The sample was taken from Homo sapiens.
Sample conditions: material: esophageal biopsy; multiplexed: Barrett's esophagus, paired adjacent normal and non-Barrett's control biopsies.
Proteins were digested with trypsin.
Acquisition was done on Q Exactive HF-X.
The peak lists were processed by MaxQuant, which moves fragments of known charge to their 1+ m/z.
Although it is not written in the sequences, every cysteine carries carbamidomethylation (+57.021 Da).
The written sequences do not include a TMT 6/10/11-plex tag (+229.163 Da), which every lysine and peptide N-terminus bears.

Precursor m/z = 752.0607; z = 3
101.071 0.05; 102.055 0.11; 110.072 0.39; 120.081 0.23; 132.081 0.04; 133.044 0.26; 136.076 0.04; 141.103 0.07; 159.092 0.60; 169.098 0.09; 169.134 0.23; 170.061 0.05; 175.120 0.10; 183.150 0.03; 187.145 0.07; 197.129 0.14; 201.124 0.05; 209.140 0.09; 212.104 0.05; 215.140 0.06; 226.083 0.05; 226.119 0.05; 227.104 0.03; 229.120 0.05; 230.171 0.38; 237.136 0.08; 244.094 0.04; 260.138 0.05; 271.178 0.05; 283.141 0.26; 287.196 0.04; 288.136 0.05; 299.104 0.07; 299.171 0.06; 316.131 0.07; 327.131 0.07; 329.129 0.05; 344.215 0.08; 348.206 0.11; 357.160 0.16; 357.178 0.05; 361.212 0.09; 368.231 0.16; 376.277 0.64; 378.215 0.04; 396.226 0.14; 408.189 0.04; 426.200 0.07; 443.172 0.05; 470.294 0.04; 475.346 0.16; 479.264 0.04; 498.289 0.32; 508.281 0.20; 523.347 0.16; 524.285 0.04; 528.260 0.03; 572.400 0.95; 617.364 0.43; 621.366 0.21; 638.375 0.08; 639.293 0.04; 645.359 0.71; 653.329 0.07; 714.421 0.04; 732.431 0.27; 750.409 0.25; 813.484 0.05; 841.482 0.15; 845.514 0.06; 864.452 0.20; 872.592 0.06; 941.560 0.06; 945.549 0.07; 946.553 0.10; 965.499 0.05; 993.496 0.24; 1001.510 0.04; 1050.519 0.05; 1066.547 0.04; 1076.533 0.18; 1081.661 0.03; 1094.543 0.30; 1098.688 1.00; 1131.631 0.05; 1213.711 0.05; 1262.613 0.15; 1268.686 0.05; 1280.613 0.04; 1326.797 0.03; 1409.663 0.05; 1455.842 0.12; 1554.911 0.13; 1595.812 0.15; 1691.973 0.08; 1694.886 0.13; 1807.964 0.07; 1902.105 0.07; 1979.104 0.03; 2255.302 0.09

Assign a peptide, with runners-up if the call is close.
MFLENETWELCPVK
Est. probability: 0.99
Competing matches: none in contention

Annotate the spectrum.
376.277 = y1, 475.346 = y2, 572.400 = y3, 732.431 = y4, 845.514 = y5, 361.212 = b1, 508.281 = b2, 621.366 = b3, 750.409 = b4, 864.452 = b5, 993.496 = b6, 1094.543 = b7, 1280.613 = b8, 1409.663 = b9, 714.421 = y4-H2O, 1076.533 = b7-H2O, 1262.613 = b8-H2O, 965.499 = a6, 1066.547 = a7, 357.160 = CPV internal, 357.178 = LEN internal, 102.055 = E immonium, 120.081 = F immonium, 133.044 = C(cam) immonium, 159.092 = W immonium, 230.171 = whole tag

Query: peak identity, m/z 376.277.
At m/z 376.277 the ion is y1, which denotes the last residue (K), charge 1+.

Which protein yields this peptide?
Syndetin (VPS50, Q96JG6), residues 462 to 475.

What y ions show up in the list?
y1, y2, y3, y4 and y5.